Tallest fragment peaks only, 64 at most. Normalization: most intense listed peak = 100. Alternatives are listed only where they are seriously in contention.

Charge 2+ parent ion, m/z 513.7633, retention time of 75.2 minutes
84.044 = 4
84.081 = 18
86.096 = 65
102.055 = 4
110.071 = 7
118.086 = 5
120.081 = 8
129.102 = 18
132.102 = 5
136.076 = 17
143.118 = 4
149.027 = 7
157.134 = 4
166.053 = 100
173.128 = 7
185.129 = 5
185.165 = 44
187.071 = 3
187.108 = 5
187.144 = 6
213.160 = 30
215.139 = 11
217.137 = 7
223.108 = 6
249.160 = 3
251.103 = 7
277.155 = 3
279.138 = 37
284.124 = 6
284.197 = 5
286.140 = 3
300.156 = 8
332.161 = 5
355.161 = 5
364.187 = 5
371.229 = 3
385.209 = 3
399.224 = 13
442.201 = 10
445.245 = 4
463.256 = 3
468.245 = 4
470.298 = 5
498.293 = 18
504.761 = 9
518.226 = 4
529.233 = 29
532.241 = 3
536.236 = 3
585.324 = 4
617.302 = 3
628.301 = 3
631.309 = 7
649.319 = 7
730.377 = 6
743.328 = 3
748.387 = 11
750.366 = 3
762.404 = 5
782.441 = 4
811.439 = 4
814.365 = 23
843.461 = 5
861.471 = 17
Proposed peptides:
  VLADVSYLM(ox)	99%
PTMs: oxidation on M9 | Calculated monoisotopic mass: 1025.5103 Da | Precursor error: +1.7 ppm | Explained intensity: 77% | Backbone bonds with an ion: 7 of 8 | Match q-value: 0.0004
Ion assignments: y1 (166.05), Imm-L/I (86.10), a2 (185.17), y2 (279.14), b2 (213.16), y4 (529.23), y7 (814.37), b5 (498.29), Imm-Y (136.08), b8 (861.47), b4 (399.22), y2-CH4SO (215.14), b7 (748.39), y3 (442.20), p-H2O²⁺ (504.76), internal LAD (300.16), internal SY (251.10), b7-H2O (730.38), internal SY-CO (223.11), b8-H2O (843.46), b3 (284.20), internal VS (187.11), internal SYL (364.19), internal LA (185.13), a5 (470.30), b6 (585.32), internal LA-CO (157.13), y1-CH4SO (102.06), internal ADV (286.14), y5 (628.30), internal YL-CO (249.16), y6 (743.33), y7-CH4SO (750.37), internal AD (187.07), a4 (371.23), internal VSYL (463.26), internal YL (277.16)

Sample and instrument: Material from Homo sapiens was analysed. Recorded for this sample: run type: fraction series; strain: SK-N-MC expressing HLA-A*02:01; material: cells; health: Ewing sarcoma; treatment: interferon gamma; dose: 100 IU/mL; time: 24 h; extract: HLA class I peptides (bb7.2 immunoprecipitation); fraction: 7. The peptides were analyzed without enzymatic digestion. The instrument was Orbitrap Fusion, and the fragmentation method was HCD.